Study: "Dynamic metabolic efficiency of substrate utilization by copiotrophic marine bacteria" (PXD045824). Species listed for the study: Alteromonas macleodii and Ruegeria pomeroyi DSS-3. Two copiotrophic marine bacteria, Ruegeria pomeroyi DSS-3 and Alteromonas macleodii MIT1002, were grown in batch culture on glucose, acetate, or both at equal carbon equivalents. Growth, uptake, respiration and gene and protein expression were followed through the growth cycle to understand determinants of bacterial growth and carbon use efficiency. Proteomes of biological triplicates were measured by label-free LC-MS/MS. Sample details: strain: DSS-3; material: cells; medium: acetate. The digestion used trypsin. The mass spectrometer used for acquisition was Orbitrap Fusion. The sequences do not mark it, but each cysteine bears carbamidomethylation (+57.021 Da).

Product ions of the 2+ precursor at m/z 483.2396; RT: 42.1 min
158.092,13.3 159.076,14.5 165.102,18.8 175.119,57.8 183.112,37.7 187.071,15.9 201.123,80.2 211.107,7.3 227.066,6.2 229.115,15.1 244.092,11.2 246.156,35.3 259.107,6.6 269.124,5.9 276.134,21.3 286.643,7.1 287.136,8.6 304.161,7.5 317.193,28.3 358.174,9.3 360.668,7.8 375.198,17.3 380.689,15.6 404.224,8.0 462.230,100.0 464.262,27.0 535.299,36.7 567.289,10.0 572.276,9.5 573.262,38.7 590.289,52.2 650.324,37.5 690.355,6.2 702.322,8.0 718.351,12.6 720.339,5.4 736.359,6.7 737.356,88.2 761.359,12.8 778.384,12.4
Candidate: EVFQSAER
ID confidence: 99%
Mods: none | Calculated mass: 964.4614 Da | Mass error: +3.3 ppm | Explained intensity: 60% | Bonds covered: 6 of 7 | Organism: Ruegeria pomeroyi | Precursor neutral mass: 964.465 Da | Order taken from the database: E1-V2
Peaks accounted for:
158.092,13.3[y_1-NH3] 159.076,14.5[SA internal] 165.102,18.8[unassigned] 175.119,57.8[y_1] 183.112,37.7[unassigned] 187.071,15.9[unassigned] 201.123,80.2[a_2] 211.107,7.3[b_2-H2O] 227.066,6.2[unassigned] 229.115,15.1[b_2] 244.092,11.2[unassigned] 246.156,35.3[unassigned] 259.107,6.6[unassigned] 269.124,5.9[unassigned] 276.134,21.3[FQ internal] 286.643,7.1[y_5-H2O 2+] 287.136,8.6[y_2-NH3] 304.161,7.5[y_2] 317.193,28.3[unassigned] 358.174,9.3[b_3-H2O] 360.668,7.8[y_6-NH3 2+] 375.198,17.3[y_3] 380.689,15.6[unassigned] 404.224,8.0[unassigned] 462.230,100.0[y_4] 464.262,27.0[unassigned] 535.299,36.7[unassigned] 567.289,10.0[unassigned] 572.276,9.5[y_5-H2O] 573.262,38.7[b_5-H2O] 590.289,52.2[y_5] 650.324,37.5[unassigned] 690.355,6.2[unassigned] 702.322,8.0[unassigned] 718.351,12.6[unassigned] 720.339,5.4[unassigned] 736.359,6.7[unassigned] 737.356,88.2[y_6] 761.359,12.8[unassigned] 778.384,12.4[unassigned]